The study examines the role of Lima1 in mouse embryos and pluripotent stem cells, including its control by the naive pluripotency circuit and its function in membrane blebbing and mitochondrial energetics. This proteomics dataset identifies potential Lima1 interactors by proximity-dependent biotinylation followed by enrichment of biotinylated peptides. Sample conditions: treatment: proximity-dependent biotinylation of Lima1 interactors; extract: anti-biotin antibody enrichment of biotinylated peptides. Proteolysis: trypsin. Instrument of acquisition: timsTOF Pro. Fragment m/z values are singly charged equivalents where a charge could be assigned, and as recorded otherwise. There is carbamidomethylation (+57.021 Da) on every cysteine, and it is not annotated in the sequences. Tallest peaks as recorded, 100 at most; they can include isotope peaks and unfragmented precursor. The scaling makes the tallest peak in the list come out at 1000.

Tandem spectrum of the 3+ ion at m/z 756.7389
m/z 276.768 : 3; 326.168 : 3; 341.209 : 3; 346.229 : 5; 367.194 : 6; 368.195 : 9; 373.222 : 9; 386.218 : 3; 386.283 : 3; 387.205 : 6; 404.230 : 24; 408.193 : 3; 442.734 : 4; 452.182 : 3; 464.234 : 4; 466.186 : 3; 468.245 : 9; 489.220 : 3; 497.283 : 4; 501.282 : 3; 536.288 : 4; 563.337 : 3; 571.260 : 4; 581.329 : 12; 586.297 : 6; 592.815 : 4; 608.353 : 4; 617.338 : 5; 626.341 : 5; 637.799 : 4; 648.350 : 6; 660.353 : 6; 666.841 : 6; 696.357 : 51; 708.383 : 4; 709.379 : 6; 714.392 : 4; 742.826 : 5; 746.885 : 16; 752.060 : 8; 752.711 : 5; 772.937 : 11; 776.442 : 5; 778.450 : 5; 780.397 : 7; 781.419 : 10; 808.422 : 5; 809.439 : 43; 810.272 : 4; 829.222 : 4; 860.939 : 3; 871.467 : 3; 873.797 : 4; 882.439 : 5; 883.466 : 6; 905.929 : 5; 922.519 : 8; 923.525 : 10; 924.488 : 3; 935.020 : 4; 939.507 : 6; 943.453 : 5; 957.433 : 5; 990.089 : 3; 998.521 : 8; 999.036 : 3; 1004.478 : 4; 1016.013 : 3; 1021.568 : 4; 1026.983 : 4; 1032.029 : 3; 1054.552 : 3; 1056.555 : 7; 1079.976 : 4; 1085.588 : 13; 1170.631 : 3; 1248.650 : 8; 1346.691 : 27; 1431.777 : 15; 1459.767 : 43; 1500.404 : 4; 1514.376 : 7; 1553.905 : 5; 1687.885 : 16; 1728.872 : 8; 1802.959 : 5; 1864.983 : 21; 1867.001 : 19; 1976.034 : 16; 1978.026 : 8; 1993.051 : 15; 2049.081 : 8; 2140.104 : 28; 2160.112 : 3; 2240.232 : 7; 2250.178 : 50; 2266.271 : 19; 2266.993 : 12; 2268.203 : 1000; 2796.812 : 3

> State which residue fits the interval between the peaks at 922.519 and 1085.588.
The residue matching the gap of 163.069 is tyrosine (Y), residue mass 163.063.

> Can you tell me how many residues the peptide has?
18 amino acid residues.

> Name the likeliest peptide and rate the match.
KFQPFKPFYYILDITYGK
Estimated confidence: near certain, 99%
Other candidates: none found

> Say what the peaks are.
y3 (367.194), internal PFK (373.222), b3-H2O (386.218), b3-NH3 (387.205), b3 (404.230), internal PFY (408.193), y4 (468.245), b4 (501.282), internal KPFY (536.288), y5 (581.329), b5 (648.350), y6 (696.357), y12(2+) (746.885), b6 (776.442), y7 (809.439), y8 (922.519), y15-NH3(2+) (924.488), y9 (1085.588), y10 (1248.650), b10 (1346.691), a11 (1431.777), b11 (1459.767), b13 (1687.885), y15 (1864.983), y16-NH3 (1976.034), y16 (1993.051), y17 (2140.104), p (2268.203)

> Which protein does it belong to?
Histone-lysine N-methyltransferase SETDB1 (Setdb1, O88974), residues 686 to 703.